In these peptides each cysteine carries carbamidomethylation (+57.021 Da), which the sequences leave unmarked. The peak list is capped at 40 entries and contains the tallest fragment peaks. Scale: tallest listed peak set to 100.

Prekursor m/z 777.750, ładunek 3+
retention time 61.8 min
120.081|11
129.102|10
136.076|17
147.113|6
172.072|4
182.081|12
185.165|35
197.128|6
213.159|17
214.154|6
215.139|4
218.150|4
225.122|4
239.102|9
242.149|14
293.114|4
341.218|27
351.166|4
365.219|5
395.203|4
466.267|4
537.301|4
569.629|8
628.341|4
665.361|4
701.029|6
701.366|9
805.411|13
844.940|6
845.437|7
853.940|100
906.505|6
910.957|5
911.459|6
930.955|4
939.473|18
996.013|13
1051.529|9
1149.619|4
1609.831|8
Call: VIQLGNPPFTDDKQLQATFAK
How sure: near certain, 99%
Runners-up: none
Elemental formula: C106H167N27O32
Calculated mass: 2330.2270 Da
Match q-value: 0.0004
Cleavage: one end was not made by the enzyme
Interpreted peaks: 120.081 = F immonium | 129.102 = y1-H2O | 147.113 = y1 | 172.072 = int GN | 185.165 = a2 | 213.159 = b2 | 214.154 = int IQ-CO | 218.150 = y2 | 225.122 = y4-NH3++ | 242.149 = int IQ | 341.218 = b3 | 365.219 = y3 | 466.267 = y4 | 537.301 = y5 | 665.361 = y6 | 805.411 = y14++ | 844.940 = y15-H2O++ | 845.437 = y15-NH3++ | 853.940 = y15++ | 906.505 = y8 | 910.957 = y16++ | 911.459 = y16++ M+1 | 930.955 = y17-NH3++ | 939.473 = y17++ | 996.013 = y18++ | 1051.529 = y19-NH3++ | 1149.619 = y10 | 1609.831 = y14

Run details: The enzyme used for digestion was trypsin. Peptides were fragmented with HCD.